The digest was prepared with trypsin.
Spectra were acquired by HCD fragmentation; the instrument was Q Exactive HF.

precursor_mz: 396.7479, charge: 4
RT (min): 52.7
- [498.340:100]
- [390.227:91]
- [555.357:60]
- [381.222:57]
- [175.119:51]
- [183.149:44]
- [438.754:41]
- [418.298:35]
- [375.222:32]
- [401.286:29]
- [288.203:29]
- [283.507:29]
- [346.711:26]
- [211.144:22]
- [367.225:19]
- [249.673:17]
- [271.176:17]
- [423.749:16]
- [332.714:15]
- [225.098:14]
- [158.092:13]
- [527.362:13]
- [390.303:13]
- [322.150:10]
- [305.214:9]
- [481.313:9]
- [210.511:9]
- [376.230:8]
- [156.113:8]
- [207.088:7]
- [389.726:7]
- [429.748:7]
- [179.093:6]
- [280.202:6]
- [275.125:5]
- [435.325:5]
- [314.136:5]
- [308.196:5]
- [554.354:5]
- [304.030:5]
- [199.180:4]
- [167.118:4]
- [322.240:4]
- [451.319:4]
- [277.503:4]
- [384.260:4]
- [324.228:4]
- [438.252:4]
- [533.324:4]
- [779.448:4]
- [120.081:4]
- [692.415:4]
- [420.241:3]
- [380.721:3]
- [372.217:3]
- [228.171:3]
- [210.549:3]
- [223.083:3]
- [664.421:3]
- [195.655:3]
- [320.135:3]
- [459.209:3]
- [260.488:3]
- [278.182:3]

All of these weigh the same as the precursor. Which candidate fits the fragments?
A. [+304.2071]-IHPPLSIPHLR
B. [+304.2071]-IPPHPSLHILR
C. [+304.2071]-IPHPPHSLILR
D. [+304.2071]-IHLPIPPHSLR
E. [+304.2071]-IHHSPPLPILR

E, which is [+304.2071]-IHHSPPLPILR. Per candidate, the matched b and y ions number 5 for A, 4 for B, 4 for C, 5 for D and 14 for E.

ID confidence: very strong, 99%
Assigned peaks:
ion	m/z
y1-17	158.092
y1	175.119
internal-PL-28	183.149
internal-HS-18	207.088
internal-PL	211.144
internal-HS	225.098
y4^2+	249.673
b4^3+	260.488
y2-17	271.176
internal-HH	275.125
b2^2+	278.182
y2	288.203
cleaved tag	305.214
internal-PPL	308.196
internal-HSP	322.150
internal-LPI	324.228
b3^2+	346.711
b4-18^2+	381.222
y3-17	384.260
b4^2+	390.227
a1	390.303
y3	401.286
b1	418.298
b5-18^2+	429.748
b5^2+	438.754
internal-HHSP	459.209
y4-17	481.313
y4	498.340
a2	527.362
b2	555.357
a3	664.421
b3	692.415
b4	779.448